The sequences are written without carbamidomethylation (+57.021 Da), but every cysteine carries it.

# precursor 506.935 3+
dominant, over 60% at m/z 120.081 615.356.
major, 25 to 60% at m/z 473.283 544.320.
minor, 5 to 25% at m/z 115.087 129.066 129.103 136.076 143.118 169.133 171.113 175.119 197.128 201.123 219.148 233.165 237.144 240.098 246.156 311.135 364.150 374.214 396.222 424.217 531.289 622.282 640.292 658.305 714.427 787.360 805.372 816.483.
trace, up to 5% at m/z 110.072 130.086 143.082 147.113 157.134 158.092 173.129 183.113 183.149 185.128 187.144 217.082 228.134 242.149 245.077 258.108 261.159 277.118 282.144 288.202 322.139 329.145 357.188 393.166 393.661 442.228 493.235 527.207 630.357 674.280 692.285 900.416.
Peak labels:
* 115.087 = int AA-CO
* 120.081 = Imm-F
* 143.082 = int AA
* 143.118 = int VA-CO
* 157.134 = int AL-CO
* 158.092 = y1-NH3
* 171.113 = int VA
* 173.129 = int LS-CO
* 175.119 = y1
* 183.113 = int LS-H2O
* 185.128 = int AL
* 201.123 = int LS
* 217.082 = int SE
* 228.134 = int VQ
* 237.144 = y4++
* 240.098 = b2-H2O
* 242.149 = int VAA
* 246.156 = y2
* 258.108 = b2
* 277.118 = int EF
* 311.135 = b3-H2O
* 329.145 = b3
* 357.188 = y3-NH3
* 364.150 = int SEF
* 374.214 = y3
* 424.217 = b4-H2O
* 442.228 = b4
* 473.283 = y4
* 544.320 = y5
* 615.356 = y6
* 640.292 = b6-H2O
* 658.305 = b6
* 714.427 = y7
* 787.360 = b7-H2O
* 805.372 = b7
Assignment: EQALSEFVAAVQAR, probability 99%
Formula: C66H107N19O22
Theoretical neutral mass: 1517.7838 Da
Intensity explained: 76%
Bond coverage: 11 of 13
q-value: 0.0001
Precursor neutral mass: 1517.783 Da
Order not fixed by the main ion series: E1-Q2, S5-E6

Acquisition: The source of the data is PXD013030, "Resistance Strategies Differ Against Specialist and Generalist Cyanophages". Conditions of this sample: organism: Synechococcus; treatment: cyanophage infection. The protease here was trypsin. Fragmentation: HCD; instrument: Q Exactive.